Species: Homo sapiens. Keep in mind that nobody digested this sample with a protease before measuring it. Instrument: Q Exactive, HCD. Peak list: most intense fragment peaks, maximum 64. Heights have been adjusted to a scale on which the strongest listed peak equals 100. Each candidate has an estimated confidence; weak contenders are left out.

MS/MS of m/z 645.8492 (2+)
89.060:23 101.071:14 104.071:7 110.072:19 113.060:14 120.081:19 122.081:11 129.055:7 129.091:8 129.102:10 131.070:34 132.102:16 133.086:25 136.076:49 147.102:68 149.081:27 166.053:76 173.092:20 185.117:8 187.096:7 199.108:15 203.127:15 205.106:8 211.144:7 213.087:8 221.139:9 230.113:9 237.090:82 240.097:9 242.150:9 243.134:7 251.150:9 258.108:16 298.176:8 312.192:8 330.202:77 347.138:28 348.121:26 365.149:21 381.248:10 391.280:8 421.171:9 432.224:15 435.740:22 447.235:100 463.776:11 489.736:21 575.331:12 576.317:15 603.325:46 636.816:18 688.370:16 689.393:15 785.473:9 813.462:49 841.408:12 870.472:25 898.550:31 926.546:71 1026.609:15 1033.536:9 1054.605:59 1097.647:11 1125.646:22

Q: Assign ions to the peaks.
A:
ion	m/z
Imm-Q	101.071
Imm-F	120.081
y1	166.053
y2-CH4SO	173.092
y2	237.090
y3-H2O	347.138
y3-NH3	348.121
y3	365.149
b8++	463.776
a5	575.331
b5	603.325
y6	688.370
b7	813.462
a8	898.550
b8	926.546
a9	1026.609
b9	1054.605
a10	1097.647
b10	1125.646

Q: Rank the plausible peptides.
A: GERLFPLIQAM(ox)
Confidence in the match: secure, 99%

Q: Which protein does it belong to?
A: Polyadenylate-binding protein 1 (PABPC1, P11940), residues 563 to 573 (shared; other genes: 1).